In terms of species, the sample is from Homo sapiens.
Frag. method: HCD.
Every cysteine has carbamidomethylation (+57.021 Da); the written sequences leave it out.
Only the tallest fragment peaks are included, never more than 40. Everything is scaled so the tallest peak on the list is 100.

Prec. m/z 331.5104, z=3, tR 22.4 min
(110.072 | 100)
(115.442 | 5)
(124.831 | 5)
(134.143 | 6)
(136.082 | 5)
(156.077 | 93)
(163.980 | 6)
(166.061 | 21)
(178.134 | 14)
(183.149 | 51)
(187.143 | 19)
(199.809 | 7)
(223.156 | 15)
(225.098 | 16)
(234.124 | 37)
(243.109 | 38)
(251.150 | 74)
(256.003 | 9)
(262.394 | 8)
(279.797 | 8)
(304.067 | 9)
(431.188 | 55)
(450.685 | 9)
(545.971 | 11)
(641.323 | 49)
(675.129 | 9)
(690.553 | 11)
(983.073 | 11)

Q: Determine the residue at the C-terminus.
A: Histidine, H.

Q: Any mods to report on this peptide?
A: Negative.

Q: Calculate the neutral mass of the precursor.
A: Multiplying (m/z − 1.00728) by 3 gives a neutral mass of 991.509 Da.

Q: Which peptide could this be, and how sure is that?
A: TLHPISTSH - confident

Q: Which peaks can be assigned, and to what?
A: 156.077 [y1], 243.109 [y2], 431.188 [y4], 641.323 [y6], 225.098 [y2-18], 187.143 [a2], 223.156 [internal LH-28], 251.150 [internal LH], 110.072 [immonium H]

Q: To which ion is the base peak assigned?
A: That's immonium H at m/z 110.072, in other words the immonium ion of histidine.